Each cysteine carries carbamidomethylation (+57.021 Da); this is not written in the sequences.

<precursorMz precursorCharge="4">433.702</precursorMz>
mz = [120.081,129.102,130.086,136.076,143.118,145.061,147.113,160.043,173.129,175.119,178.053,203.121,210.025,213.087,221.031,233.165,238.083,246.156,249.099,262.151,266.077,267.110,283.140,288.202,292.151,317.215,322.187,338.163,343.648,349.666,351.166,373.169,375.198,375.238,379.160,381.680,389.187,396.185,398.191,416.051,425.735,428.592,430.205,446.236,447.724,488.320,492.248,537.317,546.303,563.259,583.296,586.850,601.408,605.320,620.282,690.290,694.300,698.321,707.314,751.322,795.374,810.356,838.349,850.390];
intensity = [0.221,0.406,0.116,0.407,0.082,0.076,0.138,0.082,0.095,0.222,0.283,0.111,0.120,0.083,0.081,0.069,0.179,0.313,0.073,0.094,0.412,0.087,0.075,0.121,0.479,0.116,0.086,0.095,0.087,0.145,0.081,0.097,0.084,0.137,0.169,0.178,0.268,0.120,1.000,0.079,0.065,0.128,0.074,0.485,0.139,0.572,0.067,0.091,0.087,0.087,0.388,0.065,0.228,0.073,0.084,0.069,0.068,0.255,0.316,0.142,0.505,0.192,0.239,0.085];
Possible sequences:
  SGERYNMVPDHAEAR (prob. 0.99)
Intensity explained: 50%
Source protein: Putative dipeptidase SAV1751 (SAV1751, Q7A2R1)
Organism: Staphylococcus aureus
Peaks accounted for:
immonium Y 136.076
b2 145.061
y1 175.119
internal PD 213.087
y2 246.156
y5++ 292.151
y6++ 349.666
y3 375.198
y7-H2O++ 389.187
y7++ 398.191
b4 430.205
y4 446.236
y8++ 447.724
internal ERYN 563.259
y5 583.296
b6-NH3 690.290
y6 698.321
b6 707.314
y7 795.374
a7 810.356
b7 838.349

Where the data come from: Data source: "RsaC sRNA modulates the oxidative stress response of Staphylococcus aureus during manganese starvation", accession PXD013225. The sample analysed here came from Staphylococcus aureus. The sample: material: cytoplasmic proteins; method: label-free nanoLC-MS/MS. Digestion enzyme: trypsin.